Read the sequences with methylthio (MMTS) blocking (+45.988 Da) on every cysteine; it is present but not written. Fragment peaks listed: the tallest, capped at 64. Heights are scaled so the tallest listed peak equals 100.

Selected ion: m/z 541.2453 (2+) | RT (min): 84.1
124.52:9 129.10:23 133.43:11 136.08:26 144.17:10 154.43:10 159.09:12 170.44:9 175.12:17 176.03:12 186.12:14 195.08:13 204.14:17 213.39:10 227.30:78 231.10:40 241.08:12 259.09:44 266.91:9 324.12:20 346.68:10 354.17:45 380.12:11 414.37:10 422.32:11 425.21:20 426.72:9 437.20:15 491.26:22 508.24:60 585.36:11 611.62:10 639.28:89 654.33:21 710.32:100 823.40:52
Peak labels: 175.12 = y1 +R | 324.12 = y2 +C | 437.20 = y3 +I | 508.24 = y4 +A | 639.28 = y5 +M | 710.32 = y6 +A | 823.40 = y7 +L | 259.09 = b2 +EE | 241.08 = b2-H2O | 354.17 = b3-H2O | 425.21 = b4-H2O | 231.10 = a2
Call: EELAMAICR 99%
Mass error: -0.5 ppm
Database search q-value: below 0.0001
Measured neutral mass: 1080.476 Da

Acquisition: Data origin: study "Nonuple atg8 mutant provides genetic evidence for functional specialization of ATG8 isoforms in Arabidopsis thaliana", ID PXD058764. Species of origin: Arabidopsis thaliana. Sample conditions: strain: Col-0; material: seedlings, 7-day-old; extract: streptavidin pull-down of biotinylated proteins, on-bead trypsin digest. The peptides result from digestion with trypsin. Instrument: Orbitrap Exploris 480, HCD.